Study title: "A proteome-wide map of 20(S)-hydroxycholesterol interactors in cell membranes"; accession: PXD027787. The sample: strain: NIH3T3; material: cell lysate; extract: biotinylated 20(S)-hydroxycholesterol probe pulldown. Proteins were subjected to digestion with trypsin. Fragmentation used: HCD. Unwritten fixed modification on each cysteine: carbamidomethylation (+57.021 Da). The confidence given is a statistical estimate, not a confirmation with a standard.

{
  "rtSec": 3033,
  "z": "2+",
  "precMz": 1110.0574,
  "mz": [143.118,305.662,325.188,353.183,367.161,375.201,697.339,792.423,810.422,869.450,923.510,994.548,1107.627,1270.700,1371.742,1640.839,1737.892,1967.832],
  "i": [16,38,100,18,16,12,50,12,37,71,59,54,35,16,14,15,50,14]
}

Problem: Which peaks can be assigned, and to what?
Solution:
* 375.201 = y3
* 697.339 = y6
* 810.422 = y7
* 923.510 = y8
* 994.548 = y9
* 1107.627 = y10
* 1270.700 = y11
* 1371.742 = y12
* 792.423 = y14^2
* 1640.839 = y15
* 1737.892 = y16
* 869.450 = y16^2
* 353.183 = b4
* 325.188 = a4
* 367.161 = PGPD internal

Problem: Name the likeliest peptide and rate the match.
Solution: (pyro)-QAGIEPGPDTYLALLNAHAER (confident)

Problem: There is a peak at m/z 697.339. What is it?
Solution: The ion y6 gives the peak at m/z 697.339; it corresponds to the last 6 residues (NAHAER), charge 1+.